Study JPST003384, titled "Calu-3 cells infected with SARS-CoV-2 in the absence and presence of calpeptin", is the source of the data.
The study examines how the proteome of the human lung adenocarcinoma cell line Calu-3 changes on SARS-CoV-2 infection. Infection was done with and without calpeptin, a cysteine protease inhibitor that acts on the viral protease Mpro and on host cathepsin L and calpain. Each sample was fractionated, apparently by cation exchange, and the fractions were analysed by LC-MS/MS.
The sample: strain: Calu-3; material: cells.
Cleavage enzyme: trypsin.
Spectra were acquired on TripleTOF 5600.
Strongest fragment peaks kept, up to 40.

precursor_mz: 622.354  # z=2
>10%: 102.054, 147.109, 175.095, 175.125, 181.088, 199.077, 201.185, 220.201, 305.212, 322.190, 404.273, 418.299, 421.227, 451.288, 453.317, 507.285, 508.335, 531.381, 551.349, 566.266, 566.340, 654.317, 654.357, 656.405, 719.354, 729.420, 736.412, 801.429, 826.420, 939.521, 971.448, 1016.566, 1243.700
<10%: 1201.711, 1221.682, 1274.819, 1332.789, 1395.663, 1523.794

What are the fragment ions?
102.054 imm. E
322.190 y2
418.299 b1
531.381 b2
566.266 y4
826.420 y6

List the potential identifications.
  (itraq8)-ILFEDFR | 90%

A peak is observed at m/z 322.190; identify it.
The peak at m/z 322.190 is y2: the last 2 residues (FR), charge 1+.

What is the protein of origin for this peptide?
Prolyl 3-hydroxylase OGFOD1 (OGFOD1, Q8N543), residues 118 to 124.